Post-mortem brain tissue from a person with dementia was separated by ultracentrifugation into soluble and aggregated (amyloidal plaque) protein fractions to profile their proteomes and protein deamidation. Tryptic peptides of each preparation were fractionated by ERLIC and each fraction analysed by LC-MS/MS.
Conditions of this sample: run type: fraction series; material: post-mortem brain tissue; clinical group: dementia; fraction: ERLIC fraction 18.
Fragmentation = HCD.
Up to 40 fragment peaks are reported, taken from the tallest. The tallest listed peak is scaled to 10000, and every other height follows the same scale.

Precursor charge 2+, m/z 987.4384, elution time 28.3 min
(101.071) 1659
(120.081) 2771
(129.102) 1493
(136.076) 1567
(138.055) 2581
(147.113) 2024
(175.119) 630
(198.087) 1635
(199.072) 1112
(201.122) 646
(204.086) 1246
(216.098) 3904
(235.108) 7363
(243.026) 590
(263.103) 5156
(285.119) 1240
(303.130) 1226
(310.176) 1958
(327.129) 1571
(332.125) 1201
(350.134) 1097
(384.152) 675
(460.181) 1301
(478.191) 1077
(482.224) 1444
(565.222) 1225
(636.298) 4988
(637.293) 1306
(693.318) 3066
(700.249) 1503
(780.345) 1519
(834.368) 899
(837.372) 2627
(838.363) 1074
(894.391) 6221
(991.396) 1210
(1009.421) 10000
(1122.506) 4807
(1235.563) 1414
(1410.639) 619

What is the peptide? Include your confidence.
DFSQSSSLLN[+0.9840]GGSGPGGDYK
Confidence in the match: 99%
Other contenders: -

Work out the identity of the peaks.
147.11 is y1 | 310.18 is y2 | 482.22 is y4 | 636.30 is y6 | 693.32 is y7 | 780.35 is y8 | 837.37 is y9 | 894.39 is y10 | 1009.42 is y11 | 1122.51 is y12 | 263.10 is b2 | 350.13 is b3 | 478.19 is b4 | 565.22 is b5 | 129.10 is y1-H2O | 332.13 is b3-H2O | 460.18 is b4-H2O | 834.37 is b8-H2O | 235.11 is a2 | 198.09 is int. SQ-H2O | 201.12 is int. SL | 216.10 is int. SQ | 285.12 is int. SQS-H2O | 303.13 is int. SQS | 327.13 is int. PGGD | 101.07 is immonium Q | 120.08 is immonium F | 136.08 is immonium Y

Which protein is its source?
Neurofilament medium polypeptide (NEFM, P07197), residues 76 to 95.

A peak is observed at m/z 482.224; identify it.
At m/z 482.224: y4, corresponding to the last 4 residues (GDYK), charge 1+.

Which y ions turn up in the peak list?
y1, y2, y4, y6, y7, y8, y9, y10, y11 and y12.